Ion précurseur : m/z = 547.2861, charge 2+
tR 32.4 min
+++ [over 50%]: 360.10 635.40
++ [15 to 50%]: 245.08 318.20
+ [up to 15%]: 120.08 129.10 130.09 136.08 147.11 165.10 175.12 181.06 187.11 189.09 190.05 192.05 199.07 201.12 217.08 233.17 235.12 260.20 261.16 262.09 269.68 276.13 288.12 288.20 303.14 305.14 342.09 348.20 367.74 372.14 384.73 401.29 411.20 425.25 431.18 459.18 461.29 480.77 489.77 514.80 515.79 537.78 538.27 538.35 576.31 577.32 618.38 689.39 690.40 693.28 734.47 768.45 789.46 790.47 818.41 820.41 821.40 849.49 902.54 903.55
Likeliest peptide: DEDVPHILR (prob. 0.99)
Molecular formula: C47H76N14O16; Calculated monoisotopic mass: 1092.5564 Da; Precursor error: +1.2 ppm; Bond coverage: 8 of 8; Measured neutral mass: 1092.558 Da; Stretches of unproven order: none
Fragment ions:
* 175.12 = y(1)
* 288.20 = y(2)
* 401.29 = y(3)
* 538.35 = y(4)
* 269.68 = y(4)²⁺
* 635.40 = y(5)
* 318.20 = y(5)²⁺
* 734.47 = y(6)
* 367.74 = y(6)²⁺
* 849.49 = y(7)
* 425.25 = y(7)²⁺
* 489.77 = y(8)²⁺
* 245.08 = b(2)
* 360.10 = b(3)
* 459.18 = b(4)
* 693.28 = b(6)
* 618.38 = y(5)-NH3
* 480.77 = y(8)-H2O²⁺
* 342.09 = b(3)-H2O
* 217.08 = a(2)
* 431.18 = a(4)
* 235.12 = internal PH
* 348.20 = internal PHI
* 461.29 = internal PHIL

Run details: Recorded for this sample: run type: standard. Fragmentation was carried out by HCD. Sample: chemically synthesised peptides.